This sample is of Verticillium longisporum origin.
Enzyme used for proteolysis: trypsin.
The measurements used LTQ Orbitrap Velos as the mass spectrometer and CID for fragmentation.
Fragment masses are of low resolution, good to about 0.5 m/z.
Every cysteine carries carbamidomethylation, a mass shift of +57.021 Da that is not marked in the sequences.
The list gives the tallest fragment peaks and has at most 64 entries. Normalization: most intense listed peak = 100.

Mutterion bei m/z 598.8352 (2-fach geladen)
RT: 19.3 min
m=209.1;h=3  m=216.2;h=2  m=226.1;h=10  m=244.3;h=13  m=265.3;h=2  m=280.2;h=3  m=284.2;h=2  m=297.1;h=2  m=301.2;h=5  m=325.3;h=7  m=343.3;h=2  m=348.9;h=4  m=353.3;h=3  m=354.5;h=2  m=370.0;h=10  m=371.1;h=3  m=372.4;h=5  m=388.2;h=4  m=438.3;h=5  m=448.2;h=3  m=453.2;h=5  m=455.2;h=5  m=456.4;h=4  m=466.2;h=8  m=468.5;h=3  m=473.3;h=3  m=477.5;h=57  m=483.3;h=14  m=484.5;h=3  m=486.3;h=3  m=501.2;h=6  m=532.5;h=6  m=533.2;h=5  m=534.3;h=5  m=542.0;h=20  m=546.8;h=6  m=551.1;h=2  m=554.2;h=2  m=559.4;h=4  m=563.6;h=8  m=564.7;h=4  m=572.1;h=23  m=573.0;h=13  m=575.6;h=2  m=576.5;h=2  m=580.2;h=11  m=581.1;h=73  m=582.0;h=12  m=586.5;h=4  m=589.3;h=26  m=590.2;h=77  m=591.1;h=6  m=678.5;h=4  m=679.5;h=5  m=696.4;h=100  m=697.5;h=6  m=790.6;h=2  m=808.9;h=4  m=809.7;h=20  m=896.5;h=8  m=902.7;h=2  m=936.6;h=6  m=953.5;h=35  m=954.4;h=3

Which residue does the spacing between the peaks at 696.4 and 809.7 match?
The difference is 113.3, which corresponds to leucine or isoleucine (L/I), residue mass 113.1.

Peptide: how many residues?
It contains 11 residues.

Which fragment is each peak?
ion	m/z
y6	696.4
precursor-H2O^2+	590.2
y9^2+ or b9^2+	477.5
y9 or b9	953.5
y7	809.7
y10^2+	542.0
b5-H2O	483.3
y2	244.3
b6-H2O	580.2
b2-H2O or y2-H2O	226.1
b4-H2O	370.0
y8	896.5
y6 iso1	697.5
b5	501.2
y6-NH3	679.5
b3	301.2
y3	372.4
b4	388.2
y4	486.3
a2	216.2
b3-NH3	284.2

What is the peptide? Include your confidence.
NEGSLPLNKPK, 99%

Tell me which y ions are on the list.
y2, y3, y4, y6, y7, y8 and y10.

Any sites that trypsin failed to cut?
None.

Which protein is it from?
beta-glucosidase (BN1723_012456, A0A0G4LJ67), residues 403 to 413; number of other genes with the same peptide: 5.

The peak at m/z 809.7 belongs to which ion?
The peak at m/z 809.7 belongs to y7, i.e. the last 7 residues (LPLNKPK), charge 1+.